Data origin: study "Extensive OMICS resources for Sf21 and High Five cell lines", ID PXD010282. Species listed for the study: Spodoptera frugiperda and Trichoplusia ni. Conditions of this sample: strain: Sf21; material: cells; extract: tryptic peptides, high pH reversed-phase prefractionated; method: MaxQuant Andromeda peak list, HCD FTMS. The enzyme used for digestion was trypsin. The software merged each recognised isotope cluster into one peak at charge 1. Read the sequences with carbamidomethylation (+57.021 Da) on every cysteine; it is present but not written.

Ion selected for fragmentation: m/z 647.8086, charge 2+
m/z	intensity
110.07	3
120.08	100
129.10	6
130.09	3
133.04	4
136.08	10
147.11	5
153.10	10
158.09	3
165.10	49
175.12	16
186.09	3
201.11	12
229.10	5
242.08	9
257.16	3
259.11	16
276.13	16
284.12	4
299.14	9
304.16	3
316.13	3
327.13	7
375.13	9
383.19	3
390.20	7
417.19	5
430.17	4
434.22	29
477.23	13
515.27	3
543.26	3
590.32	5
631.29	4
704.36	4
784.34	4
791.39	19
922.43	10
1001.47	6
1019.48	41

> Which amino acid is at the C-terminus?
That is lysine (K).

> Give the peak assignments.
y1 (147.11); y4 (390.20); y5 (477.23); y6 (590.32); y7 (704.36); y8 (791.39); y9 (922.43); y10 (1019.48); b2 (276.13); y1-H2O (129.10); y1-NH3 (130.09); b2-NH3 (259.11); PM-CO internal (201.11); PM internal (229.10); PMS internal (316.13); PMSN internal (430.17); PMSNL internal (543.26); Imm-F (120.08)

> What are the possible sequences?
FQPMSNLSGGEK (99%)

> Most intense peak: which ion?
m/z 120.08 is labelled Imm-F, which refers to the immonium ion of phenylalanine.

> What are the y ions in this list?
y1, y4, y5, y6, y7, y8, y9 and y10.

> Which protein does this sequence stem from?
Structural maintenance of chromosomes protein (LOC118268960, A0A2H1WK95, Spodoptera frugiperda), residues 1119 to 1130 (other genes whose proteins hold it: 1).

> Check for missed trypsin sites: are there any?
None were missed.